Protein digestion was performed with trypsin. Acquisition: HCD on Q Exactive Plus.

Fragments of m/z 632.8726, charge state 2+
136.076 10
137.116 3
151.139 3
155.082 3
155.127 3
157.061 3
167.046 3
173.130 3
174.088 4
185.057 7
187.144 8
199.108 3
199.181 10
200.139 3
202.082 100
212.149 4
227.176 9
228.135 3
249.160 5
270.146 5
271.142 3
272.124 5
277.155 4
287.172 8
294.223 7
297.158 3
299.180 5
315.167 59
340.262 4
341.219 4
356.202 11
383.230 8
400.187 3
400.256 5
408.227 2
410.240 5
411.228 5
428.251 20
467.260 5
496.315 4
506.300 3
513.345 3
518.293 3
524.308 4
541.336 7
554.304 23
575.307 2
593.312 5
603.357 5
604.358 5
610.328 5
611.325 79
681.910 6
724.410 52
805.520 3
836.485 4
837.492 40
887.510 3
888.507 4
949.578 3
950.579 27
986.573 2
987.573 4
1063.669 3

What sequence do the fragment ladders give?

Charge 2+ and m/z 632.8726 put the neutral mass of the precursor at 1263.731 Da.

Start at 19.018 (water plus a proton) and follow the y series from the C-terminus:
y1 155.127: +136.109 = K(+8.01)
y2 212.149: +57.022 = G
y3 299.180: +87.031 = S
y4 356.202: +57.022 = G
y6 554.304: +198.102 = a gap (could be P + T, in either order)
y7 611.325: +57.021 = G
y8 724.410: +113.085 = L/I
y9 837.492: +113.082 = L/I
y10 950.579: +113.087 = L/I
y11 1063.669: +113.090 = L/I
Intact peptide (MH+) less the final y ion: 201.07 = a gap (could be N + S, in either order)

b series read N-terminus first; origin at a proton (1.007):
b2 202.082: +201.075 = a gap (could be N + S, in either order)
b3 315.167: +113.085 = L/I
b4 428.251: +113.084 = L/I
b5 541.336: +113.085 = L/I

So far the sequence reads {201.075}LLLLG{198.102}GSGK(+8.01), with masses in place of the unread parts. L stands for leucine or isoleucine, which have the same mass.

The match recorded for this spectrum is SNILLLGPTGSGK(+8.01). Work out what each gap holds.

- SN: calculated 201.075, observed 201.075
- PT: calculated 198.100, observed 198.102
Whole peptide: calculated 1263.728 Da, measured 1263.731.

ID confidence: 0.99
What each peak is: 155.127 = y1; 212.149 = y2; 299.180 = y3; 356.202 = y4; 554.304 = y6; 611.325 = y7; 724.410 = y8; 837.492 = y9; 950.579 = y10; 1063.669 = y11; 202.082 = b2; 315.167 = b3; 428.251 = b4; 541.336 = b5; 137.116 = y1-H2O; 593.312 = y7-H2O; 185.057 = b2-NH3; 297.158 = b3-H2O; 410.240 = b4-H2O; 411.228 = b4-NH3; 524.308 = b5-NH3; 174.088 = a2; 287.172 = a3; 400.256 = a4; 155.082 = internal-GP; 199.108 = internal-PT; 199.181 = internal-IL-CO; 200.139 = internal-NI-CO; 227.176 = internal-IL; 228.135 = internal-NI; 340.262 = internal-ILL; 341.219 = internal-NIL